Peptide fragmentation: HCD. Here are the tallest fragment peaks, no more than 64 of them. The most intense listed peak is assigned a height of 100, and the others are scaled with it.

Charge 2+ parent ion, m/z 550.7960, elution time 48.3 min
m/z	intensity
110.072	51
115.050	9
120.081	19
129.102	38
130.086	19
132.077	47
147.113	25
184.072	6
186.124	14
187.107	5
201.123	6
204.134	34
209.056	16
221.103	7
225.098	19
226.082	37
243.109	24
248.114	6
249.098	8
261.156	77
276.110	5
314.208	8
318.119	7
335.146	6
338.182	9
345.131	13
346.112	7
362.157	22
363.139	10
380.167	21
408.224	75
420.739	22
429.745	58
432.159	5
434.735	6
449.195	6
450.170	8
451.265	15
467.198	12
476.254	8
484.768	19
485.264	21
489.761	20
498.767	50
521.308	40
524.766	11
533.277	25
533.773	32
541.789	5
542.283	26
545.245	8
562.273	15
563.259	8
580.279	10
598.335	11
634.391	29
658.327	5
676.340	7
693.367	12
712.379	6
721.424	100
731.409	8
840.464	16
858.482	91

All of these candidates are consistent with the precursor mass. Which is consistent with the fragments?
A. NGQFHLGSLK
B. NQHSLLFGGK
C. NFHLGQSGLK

Answer: B (NQHSLLFGGK). Matching b and y ions: 1 for A, 14 for B and 1 for C.

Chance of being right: 99%
Fragment matches: 110.072 -> H immonium; 115.050 -> internal GG; 120.081 -> F immonium; 129.102 -> y1-H2O; 130.086 -> y1-NH3; 147.113 -> y1; 186.124 -> y2-H2O; 187.107 -> y2-NH3; 201.123 -> internal SL; 204.134 -> y2; 225.098 -> b2-H2O; 226.082 -> b2-NH3; 243.109 -> b2; 261.156 -> y3; 314.208 -> internal SLL; 338.182 -> b6-H2O^2; 362.157 -> b3-H2O; 363.139 -> b3-NH3; 380.167 -> b3; 408.224 -> y4; 420.739 -> y8-H2O^2; 429.745 -> y8^2; 450.170 -> b4-NH3; 451.265 -> internal HSLL; 467.198 -> b4; 484.768 -> y9-H2O^2; 485.264 -> y9-NH3^2; 521.308 -> y5; 541.789 -> precursor-H2O^2; 542.283 -> precursor-NH3^2; 562.273 -> b5-H2O; 563.259 -> b5-NH3; 580.279 -> b5; 634.391 -> y6; 676.340 -> b6-NH3; 693.367 -> b6; 721.424 -> y7; 840.464 -> y8-H2O; 858.482 -> y8